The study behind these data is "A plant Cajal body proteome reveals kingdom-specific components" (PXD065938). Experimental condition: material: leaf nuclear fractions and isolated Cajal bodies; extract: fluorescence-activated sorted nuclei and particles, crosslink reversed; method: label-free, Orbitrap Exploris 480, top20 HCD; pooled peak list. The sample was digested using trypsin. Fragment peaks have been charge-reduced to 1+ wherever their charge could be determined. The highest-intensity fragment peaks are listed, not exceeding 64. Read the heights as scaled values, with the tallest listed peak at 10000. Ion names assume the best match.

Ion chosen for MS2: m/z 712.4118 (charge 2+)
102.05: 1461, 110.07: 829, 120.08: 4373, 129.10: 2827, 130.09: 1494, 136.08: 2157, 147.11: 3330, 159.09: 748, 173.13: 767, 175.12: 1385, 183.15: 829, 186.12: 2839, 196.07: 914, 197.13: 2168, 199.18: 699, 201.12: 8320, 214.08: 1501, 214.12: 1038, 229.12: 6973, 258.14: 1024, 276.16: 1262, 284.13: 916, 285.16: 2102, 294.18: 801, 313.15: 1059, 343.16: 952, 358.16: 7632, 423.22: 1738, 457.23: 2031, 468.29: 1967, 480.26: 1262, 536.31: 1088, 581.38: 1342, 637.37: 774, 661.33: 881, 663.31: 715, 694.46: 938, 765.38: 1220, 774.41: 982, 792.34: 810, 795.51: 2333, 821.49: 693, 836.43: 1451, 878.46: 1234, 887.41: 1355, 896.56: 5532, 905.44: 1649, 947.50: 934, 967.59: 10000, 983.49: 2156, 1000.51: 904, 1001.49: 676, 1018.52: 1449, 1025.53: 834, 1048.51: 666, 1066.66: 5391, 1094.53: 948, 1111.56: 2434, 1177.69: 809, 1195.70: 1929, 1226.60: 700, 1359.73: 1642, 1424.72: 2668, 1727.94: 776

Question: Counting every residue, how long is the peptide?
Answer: 13 amino acid residues.

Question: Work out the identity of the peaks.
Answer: 102.05 E immonium, 110.07 H immonium, 129.10 y(1)-H2O+, 130.09 y(1)-NH3+, 147.11 y(1)+, 201.12 a(2)+, 229.12 b(2)+, 358.16 b(3)+, 457.23 b(4)+, 468.29 y(4)+, 581.38 y(5)+, 694.46 y(6)+, 795.51 y(7)+, 896.56 y(8)+, 967.59 y(9)+, 1066.66 y(10)+, 1177.69 y(11)-H2O+, 1195.70 y(11)+

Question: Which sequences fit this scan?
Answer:
* DLEVATTIIHALK: almost certain

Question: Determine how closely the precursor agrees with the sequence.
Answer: The calculated m/z equals 712.4114; accordingly, the error equals +0.6 ppm.